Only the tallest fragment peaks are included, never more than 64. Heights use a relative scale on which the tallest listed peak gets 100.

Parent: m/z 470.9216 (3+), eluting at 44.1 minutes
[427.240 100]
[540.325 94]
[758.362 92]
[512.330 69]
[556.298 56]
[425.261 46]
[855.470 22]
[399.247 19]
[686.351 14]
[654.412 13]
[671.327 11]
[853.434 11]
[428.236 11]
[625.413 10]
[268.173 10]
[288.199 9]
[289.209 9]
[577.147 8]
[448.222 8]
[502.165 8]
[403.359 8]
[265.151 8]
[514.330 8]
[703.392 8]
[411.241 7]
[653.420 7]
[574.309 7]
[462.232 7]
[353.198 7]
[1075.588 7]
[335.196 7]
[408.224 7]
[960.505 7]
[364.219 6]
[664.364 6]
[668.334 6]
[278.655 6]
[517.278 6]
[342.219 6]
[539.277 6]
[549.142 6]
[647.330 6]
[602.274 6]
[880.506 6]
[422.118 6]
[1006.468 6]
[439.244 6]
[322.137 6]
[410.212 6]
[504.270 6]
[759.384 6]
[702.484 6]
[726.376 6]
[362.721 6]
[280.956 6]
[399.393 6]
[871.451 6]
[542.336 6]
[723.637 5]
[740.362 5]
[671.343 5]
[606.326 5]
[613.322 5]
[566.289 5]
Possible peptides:
1. [Carbamidomethyl]-RVNILSDMHLR (outside chance)
Fragment annotation:
[427.240 100] (b3)
[540.325 94] (b4)
[758.362 92] (y6)
[512.330 69] (a4)
[556.298 56] (y4)
[425.261 46] (y3)
[855.470 22] (b7)
[399.247 19] (a3)
[686.351 14] (?)
[654.412 13] (?)
[671.327 11] (y5)
[853.434 11] (y7-18)
[428.236 11] (b7^2+)
[625.413 10] (a5)
[268.173 10] (?)
[288.199 9] (y2)
[289.209 9] (?)
[577.147 8] (?)
[448.222 8] (?)
[502.165 8] (?)
[403.359 8] (?)
[265.151 8] (?)
[514.330 8] (?)
[703.392 8] (?)
[411.241 7] (?)
[653.420 7] (b5)
[574.309 7] (?)
[462.232 7] (?)
[353.198 7] (?)
[1075.588 7] (?)
[335.196 7] (?)
[408.224 7] (?)
[960.505 7] (?)
[364.219 6] (?)
[664.364 6] (?)
[668.334 6] (?)
[278.655 6] (y4^2+)
[517.278 6] (?)
[342.219 6] (?)
[539.277 6] (y4-17)
[549.142 6] (?)
[647.330 6] (?)
[602.274 6] (?)
[880.506 6] (?)
[422.118 6] (?)
[1006.468 6] (?)
[439.244 6] (?)
[322.137 6] (?)
[410.212 6] (b3-17)
[504.270 6] (?)
[759.384 6] (?)
[702.484 6] (?)
[726.376 6] (?)
[362.721 6] (?)
[280.956 6] (?)
[399.393 6] (?)
[871.451 6] (y7)
[542.336 6] (?)
[723.637 5] (?)
[740.362 5] (y6-18)
[671.343 5] (?)
[606.326 5] (?)
[613.322 5] (?)
[566.289 5] (?)

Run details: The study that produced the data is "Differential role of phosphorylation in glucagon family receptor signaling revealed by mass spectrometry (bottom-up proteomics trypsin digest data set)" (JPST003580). Organism of origin: Homo sapiens. The sample: strain: FreeStyle 293-F; material: cells; treatment: biotinylated GCGR antagonist; dose: 1 µM; time: 10 min. Protein cleavage by trypsin.